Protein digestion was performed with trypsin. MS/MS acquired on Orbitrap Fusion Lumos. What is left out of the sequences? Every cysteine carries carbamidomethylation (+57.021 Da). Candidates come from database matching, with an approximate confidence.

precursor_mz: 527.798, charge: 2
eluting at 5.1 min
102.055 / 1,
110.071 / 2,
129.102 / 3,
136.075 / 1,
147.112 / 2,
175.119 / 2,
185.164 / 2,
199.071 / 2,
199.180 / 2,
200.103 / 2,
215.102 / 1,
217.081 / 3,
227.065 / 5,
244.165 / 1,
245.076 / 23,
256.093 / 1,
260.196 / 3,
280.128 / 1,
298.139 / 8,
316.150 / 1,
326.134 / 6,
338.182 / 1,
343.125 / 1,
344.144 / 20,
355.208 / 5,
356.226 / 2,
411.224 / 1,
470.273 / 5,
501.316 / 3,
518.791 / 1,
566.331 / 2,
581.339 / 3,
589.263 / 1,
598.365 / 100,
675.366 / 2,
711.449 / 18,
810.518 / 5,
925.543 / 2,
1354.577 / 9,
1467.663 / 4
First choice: EDVLPTRPK
Estimated confidence: 0.99
PTMs: none
Explained intensity: 80%
Backbone bonds with an ion: 7 of 8
Residues whose order the peaks leave open: T6-R7
Fragment assignments: 147.112: y_1+; 244.165: y_2+; 501.316: y_4+; 598.365: y_5+; 711.449: y_6+; 356.226: y_6++; 810.518: y_7+; 925.543: y_8+; 245.076: b_2+; 344.144: b_3+; 129.102: y_1-H2O+; 581.339: y_5-NH3+; 227.065: b_2-H2O+; 326.134: b_3-H2O+; 102.055: a_1+; 217.081: a_2+; 316.150: a_3+; 518.791: parent-H2O++; 215.102: int. DV; 355.208: int. PTR